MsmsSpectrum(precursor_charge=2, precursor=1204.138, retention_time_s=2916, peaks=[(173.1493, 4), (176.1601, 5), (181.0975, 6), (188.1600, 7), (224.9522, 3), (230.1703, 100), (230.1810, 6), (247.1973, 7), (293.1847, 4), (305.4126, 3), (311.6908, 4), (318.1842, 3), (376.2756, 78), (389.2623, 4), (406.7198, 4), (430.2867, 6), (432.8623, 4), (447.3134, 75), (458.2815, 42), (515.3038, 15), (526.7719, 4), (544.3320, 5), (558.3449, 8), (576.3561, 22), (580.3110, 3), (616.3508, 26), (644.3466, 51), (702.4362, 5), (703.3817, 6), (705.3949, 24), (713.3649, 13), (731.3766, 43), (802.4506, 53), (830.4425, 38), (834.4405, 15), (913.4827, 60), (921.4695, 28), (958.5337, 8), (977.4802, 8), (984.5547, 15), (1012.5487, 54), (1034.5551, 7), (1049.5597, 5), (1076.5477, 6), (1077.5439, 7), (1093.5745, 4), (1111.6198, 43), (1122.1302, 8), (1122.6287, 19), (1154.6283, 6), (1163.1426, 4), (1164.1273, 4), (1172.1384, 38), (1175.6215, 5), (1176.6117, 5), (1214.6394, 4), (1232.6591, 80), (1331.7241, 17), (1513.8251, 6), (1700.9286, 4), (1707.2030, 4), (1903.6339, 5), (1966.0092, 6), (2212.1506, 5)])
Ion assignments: 230.17 whole tag | 376.28 y1 | 430.29 a1 | 447.31 y2 | 458.28 b1 | 515.30 b2 | 558.34 y3-18 | 576.36 y3 | 616.35 a3 | 644.35 b3 | 703.38 a4 | 705.39 y4 | 713.36 b4-18 | 731.38 b4 | 802.45 a5 | 830.44 b5 | 834.44 y5 | 913.48 b6-64 | 921.47 y6 | 977.48 b6 | 1012.55 b7-64 | 1034.56 y7 | 1076.55 b7 | 1077.54 b7 iso1 | 1111.62 b8-64 | 1172.14 p-64^2+ | 1175.62 b8 | 1214.64 y9-18 | 1232.66 y9 | 1331.72 y10 | 1513.83 y12-64
Peptide call: [TMT6plex]-K[Succinyl]GESVM[Oxidation]VVPTLSEEEAK[TMT6plex]
Posterior probability: 0.90
Modifications: a TMT 6/10/11-plex tag on the N-terminus, succinylation on K1, oxidation on M6 and a TMT 6/10/11-plex tag on K17 | Chemical formula: C98[13C]8H177N21[15N]2O37S | Calculated mass: 2406.2606 Da | Matched intensity: 84% | Cleavages seen: 15 of 16 | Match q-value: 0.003 | Taxon: Mus musculus | Stretches of unproven order: P9-T10

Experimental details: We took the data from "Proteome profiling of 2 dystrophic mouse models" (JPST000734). Species sampled: Mus musculus. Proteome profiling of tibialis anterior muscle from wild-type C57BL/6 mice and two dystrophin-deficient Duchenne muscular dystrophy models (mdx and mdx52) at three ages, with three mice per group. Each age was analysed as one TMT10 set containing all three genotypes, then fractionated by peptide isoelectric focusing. Recorded for this sample: strain: C57BL/6 background; material: tibialis anterior muscle; health: mixed: healthy and Duchenne muscular dystrophy models; time: 16 weeks of age; multiplexed genotypes: wild type, mdx, mdx52 (3 mice each); fraction: IEF fraction 19. enzyme=trypsin. Data were collected with HCD fragmentation on Q Exactive.